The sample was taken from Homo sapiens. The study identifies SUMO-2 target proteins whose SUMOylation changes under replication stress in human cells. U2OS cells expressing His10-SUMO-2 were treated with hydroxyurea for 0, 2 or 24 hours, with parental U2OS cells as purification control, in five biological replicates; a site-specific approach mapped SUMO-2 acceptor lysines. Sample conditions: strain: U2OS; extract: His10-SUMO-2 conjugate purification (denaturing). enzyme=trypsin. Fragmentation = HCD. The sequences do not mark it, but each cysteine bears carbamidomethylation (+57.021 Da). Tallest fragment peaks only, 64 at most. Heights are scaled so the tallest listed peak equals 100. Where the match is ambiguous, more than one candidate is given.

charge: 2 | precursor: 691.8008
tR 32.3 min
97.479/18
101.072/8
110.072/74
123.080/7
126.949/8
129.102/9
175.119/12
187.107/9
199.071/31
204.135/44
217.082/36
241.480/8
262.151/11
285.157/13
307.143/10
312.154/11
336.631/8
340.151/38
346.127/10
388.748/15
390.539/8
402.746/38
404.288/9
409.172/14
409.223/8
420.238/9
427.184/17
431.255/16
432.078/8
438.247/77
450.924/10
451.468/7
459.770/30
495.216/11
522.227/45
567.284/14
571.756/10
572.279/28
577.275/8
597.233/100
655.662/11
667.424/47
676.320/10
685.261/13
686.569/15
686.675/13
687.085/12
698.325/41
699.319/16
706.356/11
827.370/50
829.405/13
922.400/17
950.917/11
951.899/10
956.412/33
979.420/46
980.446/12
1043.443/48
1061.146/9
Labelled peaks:
204.135: y2 +GK
438.247: y4 +PH
567.284: y5 +E
698.325: y6 +M
827.370: y7 +E
956.412: y8 +E
1043.443: y9 +S
522.227: y9++
571.756: y10++ +V
340.151: b3 +[Gln->pyro-Glu]-QEV
427.184: b4 +S
685.261: b6 +EE
129.102: y1-H2O
187.107: y2-NH3
409.172: b4-H2O
312.154: a3
199.071: SE-H2O internal
217.082: SE internal
346.127: SEE internal
101.072: immonium Q
110.072: immonium H
Best hit: [Gln->pyro-Glu]-QEVSEEMEPHGK
Estimated probability: 0.99
Modified residues: cyclisation to pyroglutamate on the N-terminus | Molecular formula: C57H87N15O23S | Mass error: +3.7 ppm | Bonds covered: 8 of 11 | Source protein: Zinc finger and SCAN domain-containing protein 12 (ZSCAN12, O43309) | Measured neutral mass: 1381.587 Da | Order not fixed by the main ion series: Q1-E2, P9-H10, G11-K12